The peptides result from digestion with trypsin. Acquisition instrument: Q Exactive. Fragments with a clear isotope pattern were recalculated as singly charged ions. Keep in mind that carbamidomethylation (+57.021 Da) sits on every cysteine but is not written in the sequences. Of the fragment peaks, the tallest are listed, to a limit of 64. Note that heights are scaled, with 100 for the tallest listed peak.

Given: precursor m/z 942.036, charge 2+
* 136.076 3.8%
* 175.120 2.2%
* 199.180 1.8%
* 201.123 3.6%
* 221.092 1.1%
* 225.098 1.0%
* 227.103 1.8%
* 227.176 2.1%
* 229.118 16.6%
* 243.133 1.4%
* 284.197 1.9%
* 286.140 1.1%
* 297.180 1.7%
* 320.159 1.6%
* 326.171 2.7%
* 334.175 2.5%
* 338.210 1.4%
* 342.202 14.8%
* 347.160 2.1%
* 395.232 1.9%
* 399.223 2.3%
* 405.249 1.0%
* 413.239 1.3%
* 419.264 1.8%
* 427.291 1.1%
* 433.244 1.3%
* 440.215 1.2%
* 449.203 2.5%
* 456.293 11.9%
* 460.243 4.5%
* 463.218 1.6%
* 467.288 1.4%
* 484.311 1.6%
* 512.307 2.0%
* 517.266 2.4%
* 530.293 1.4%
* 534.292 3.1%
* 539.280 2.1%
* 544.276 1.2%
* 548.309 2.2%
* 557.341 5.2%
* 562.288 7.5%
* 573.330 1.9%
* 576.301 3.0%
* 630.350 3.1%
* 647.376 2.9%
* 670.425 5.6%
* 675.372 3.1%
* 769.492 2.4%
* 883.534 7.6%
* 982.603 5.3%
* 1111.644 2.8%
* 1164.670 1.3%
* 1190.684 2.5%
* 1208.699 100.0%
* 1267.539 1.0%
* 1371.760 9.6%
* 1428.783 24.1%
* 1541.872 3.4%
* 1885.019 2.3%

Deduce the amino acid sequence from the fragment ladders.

Taking the precursor at m/z 942.036 with its charge of 2+, we get a neutral mass of 1882.057 Da.

Beginning at water plus a proton (19.018), read the y ions from the C-terminus:
y1 175.120: +156.102 = R
y(n) 456.293: +281.173 = a gap (residues unknown)
y(n) 557.341: +101.048 = T
y(n) 670.425: +113.084 = L/I
y(n) 769.492: +99.067 = V
y(n) 883.534: +114.042 = N
y(n) 982.603: +99.069 = V
y(n) 1111.644: +129.041 = E
y(n) 1208.699: +97.055 = P
y(n) 1371.760: +163.061 = Y
y(n) 1428.783: +57.023 = G
y(n) 1541.872: +113.089 = L/I
From the final y ion to the whole peptide (MH+): 341.19 = a gap (residues unknown)

b ions: N-terminus first, starting mass one proton (1.007):
b2 229.118: +228.111 = possibly D + L/I, or E + V, or M + P
b3 342.202: +113.084 = L/I
b5 512.307: +170.105 = possibly A + V, or G + L/I
b6 675.372: +163.065 = Y

Sequence with mass gaps: <gap 228.111>LLGYPEVNVLT<gap 281.173>R. L is written for L/I.

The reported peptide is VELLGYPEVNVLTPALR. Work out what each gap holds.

Gap 228.111 -> VE (228.111)
Gap 281.173 -> PAL (281.174)
The peptide's calculated mass is 1882.056 Da.

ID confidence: very strong
Peak labels:
1208.699 → y11
1428.783 → y13
229.118 → b2
342.202 → b3
456.293 → y4
1371.760 → y12
883.534 → y8
670.425 → y6
982.603 → y9
557.341 → y5
136.076 → imm. Y
201.123 → a2
1541.872 → y14
675.372 → b6
647.376 → a6
1111.644 → y10
326.171 → internal PEV
1190.684 → y11-H2O
334.175 → internal LGY
769.492 → y7
175.120 → y1
539.280 → internal PEVNV
227.176 → internal LL
512.307 → b5
284.197 → internal LLG
199.180 → internal LL-CO
227.103 → internal PE
484.311 → a5
243.133 → internal EL
413.239 → internal ELLG
440.215 → internal PEVN
221.092 → internal GY